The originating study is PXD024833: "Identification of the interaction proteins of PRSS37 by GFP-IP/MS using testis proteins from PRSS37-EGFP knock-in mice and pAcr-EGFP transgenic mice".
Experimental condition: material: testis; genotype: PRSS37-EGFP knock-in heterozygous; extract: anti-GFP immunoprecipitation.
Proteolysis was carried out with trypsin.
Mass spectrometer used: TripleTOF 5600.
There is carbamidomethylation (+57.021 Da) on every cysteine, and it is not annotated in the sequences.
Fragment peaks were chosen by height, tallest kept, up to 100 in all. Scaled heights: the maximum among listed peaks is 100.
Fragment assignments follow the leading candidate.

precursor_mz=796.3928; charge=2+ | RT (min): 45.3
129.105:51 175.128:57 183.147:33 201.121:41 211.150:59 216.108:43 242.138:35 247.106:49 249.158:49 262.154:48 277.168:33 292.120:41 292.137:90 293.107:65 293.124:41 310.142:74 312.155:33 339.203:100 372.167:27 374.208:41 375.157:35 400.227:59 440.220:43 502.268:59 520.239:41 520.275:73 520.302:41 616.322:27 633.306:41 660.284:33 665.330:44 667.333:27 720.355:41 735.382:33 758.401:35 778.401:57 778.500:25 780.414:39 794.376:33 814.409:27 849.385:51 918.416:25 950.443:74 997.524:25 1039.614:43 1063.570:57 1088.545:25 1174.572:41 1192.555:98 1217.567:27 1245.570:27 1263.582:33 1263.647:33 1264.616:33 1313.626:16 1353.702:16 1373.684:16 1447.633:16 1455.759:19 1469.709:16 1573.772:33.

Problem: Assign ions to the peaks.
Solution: 262.154 y2 | 520.239 y4 | 720.355 y6 | 849.385 y7 | 950.443 y8 | 1192.555 y10 | 1263.582 y11 | 201.121 b2 | 400.227 b4 | 1174.572 y10-H2O | 312.155 b3-NH3 | 1313.626 b12-NH3

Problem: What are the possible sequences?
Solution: LSQAELTESLEESR
Confidence: confident

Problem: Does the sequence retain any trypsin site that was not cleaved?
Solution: No.

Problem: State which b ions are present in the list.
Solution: b2 and b4.